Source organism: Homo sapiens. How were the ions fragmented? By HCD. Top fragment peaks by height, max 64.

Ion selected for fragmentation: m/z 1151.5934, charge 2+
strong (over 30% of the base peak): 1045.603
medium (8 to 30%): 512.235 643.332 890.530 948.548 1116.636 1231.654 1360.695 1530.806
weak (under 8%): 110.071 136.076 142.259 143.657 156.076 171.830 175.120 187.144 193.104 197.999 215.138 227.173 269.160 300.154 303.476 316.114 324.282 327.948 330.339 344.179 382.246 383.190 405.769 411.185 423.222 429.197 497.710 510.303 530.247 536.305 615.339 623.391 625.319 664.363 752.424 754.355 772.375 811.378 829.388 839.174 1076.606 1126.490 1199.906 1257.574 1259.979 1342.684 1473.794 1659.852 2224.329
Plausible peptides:
1) TLEEGLEGLEDAPPVELQLLH | almost certain
Mass error: -0.8 ppm
Matched intensity: 78%
Bond coverage: 17 of 20
Source protein: Fanconi anemia group E protein (FANCE, Q9HB96)
Protein's organism: Homo sapiens
Neutral mass: 2301.172 Da
Ion assignments: 156.076 [y1], 269.160 [y2], 382.246 [y3], 510.303 [y4], 623.391 [y5], 752.424 [y6], 948.548 [y8], 1045.603 [y9], 1116.636 [y10], 1231.654 [y11], 1360.695 [y12], 1473.794 [y13], 1530.806 [y14], 1659.852 [y15], 215.138 [b2], 344.179 [b3], 530.247 [b5], 643.332 [b6], 772.375 [b7], 829.388 [b8], 1257.574 [b12], 1342.684 [y12-H2O], 512.235 [b5-H2O], 625.319 [b6-H2O], 754.355 [b7-H2O], 811.378 [b8-H2O], 187.144 [a2], 227.173 [int(LL)], 300.154 [int(EGL)], 316.114 [int(EEG)], 423.222 [int(PPVE)], 429.197 [int(LEEG)], 536.305 [int(PPVEL)], 664.363 [int(PPVELQ)], 110.071 [H immonium]